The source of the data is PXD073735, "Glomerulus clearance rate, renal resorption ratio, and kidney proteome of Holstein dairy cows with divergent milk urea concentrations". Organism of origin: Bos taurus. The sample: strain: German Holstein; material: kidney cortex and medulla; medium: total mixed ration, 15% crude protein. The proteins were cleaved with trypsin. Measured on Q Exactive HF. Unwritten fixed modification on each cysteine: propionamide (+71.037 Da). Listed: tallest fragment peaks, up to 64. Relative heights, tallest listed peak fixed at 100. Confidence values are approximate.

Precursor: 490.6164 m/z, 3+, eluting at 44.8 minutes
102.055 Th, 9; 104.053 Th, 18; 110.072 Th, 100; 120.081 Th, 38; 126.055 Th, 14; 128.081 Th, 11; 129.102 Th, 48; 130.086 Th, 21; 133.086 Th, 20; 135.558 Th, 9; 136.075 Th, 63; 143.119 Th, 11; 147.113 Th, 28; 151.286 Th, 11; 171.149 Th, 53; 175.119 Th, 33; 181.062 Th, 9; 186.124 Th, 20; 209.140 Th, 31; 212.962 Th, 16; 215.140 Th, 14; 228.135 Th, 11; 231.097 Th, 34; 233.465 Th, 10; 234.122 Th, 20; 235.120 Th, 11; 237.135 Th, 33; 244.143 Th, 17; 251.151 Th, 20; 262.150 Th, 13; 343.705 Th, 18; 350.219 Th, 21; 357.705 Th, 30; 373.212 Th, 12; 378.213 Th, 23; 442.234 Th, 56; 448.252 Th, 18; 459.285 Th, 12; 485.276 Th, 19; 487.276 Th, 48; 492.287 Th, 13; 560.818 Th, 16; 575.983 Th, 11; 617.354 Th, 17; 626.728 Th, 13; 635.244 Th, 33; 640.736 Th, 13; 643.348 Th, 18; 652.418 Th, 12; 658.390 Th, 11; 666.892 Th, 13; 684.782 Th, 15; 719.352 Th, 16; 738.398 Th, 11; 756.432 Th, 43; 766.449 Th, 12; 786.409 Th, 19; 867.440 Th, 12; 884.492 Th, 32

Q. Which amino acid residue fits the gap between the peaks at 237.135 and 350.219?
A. Delta = 113.084; match: leucine or isoleucine (L/I) (residue mass 113.084).

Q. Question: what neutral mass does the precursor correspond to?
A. 1468.827 Da, from (m/z − 1.00728) × 3.

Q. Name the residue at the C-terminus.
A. K (lysine).

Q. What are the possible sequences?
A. HVLHVQLNRPEK
Match confidence: near certain, 99%

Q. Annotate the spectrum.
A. 102.055 (imm. E), 110.072 (imm. H), 129.102 (y1-H2O), 130.086 (y1-NH3), 147.113 (y1), 209.140 (a2), 237.135 (b2), 244.143 (b4^2), 350.219 (b3), 357.705 (b6^2), 373.212 (y3), 459.285 (a4), 487.276 (b4), 492.287 (y8^2), 560.818 (y9^2), 617.354 (y10^2), 643.348 (y5), 658.390 (y11-NH3^2), 666.892 (y11^2), 756.432 (y6), 884.492 (y7)